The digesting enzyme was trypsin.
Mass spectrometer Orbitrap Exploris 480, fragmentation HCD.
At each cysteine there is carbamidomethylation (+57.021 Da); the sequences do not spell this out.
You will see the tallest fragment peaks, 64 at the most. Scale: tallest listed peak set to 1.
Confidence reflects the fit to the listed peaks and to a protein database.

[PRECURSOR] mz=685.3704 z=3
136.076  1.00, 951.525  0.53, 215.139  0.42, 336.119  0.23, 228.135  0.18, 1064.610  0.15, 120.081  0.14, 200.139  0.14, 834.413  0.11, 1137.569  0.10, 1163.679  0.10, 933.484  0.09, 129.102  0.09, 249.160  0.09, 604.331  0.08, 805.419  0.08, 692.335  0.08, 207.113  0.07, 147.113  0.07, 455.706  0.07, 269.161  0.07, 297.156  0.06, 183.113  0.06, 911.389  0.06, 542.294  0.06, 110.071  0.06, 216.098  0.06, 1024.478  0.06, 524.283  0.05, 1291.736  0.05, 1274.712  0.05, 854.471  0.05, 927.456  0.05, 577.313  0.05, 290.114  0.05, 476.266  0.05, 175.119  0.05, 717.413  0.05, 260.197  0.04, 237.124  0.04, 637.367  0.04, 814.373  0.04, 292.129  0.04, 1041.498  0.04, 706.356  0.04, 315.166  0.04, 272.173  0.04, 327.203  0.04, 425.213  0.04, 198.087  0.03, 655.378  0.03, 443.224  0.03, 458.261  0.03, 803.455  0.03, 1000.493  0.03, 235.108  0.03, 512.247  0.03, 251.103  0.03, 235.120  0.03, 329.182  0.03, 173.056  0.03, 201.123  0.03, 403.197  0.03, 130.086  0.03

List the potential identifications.
GDYLGGTVQVIPHITNEIK, probability 99%

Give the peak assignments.
* 147.11 = y1
* 260.20 = y2
* 604.33 = y5
* 717.41 = y6
* 854.47 = y7
* 951.53 = y8
* 476.27 = y8++
* 1064.61 = y9
* 1163.68 = y10
* 1291.74 = y11
* 803.46 = y15++
* 173.06 = b2
* 336.12 = b3
* 129.10 = y1-H2O
* 130.09 = y1-NH3
* 1274.71 = y11-NH3
* 637.37 = y11-H2O++
* 183.11 = internal-TV-H2O
* 198.09 = internal-TN-H2O
* 200.14 = internal-VQ-CO
* 201.12 = internal-TV
* 215.14 = internal-IT
* 216.10 = internal-TN
* 228.14 = internal-VQ
* 235.12 = internal-PH
* 315.17 = internal-GGTV
* 327.20 = internal-VQV
* 329.18 = internal-TVQ
* 692.34 = internal-PHITNE
* 110.07 = imm. H
* 136.08 = imm. Y

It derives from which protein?
CTP synthase (pyrG, A0A857DP54), residues 105 to 123.

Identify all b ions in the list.
b2 and b3.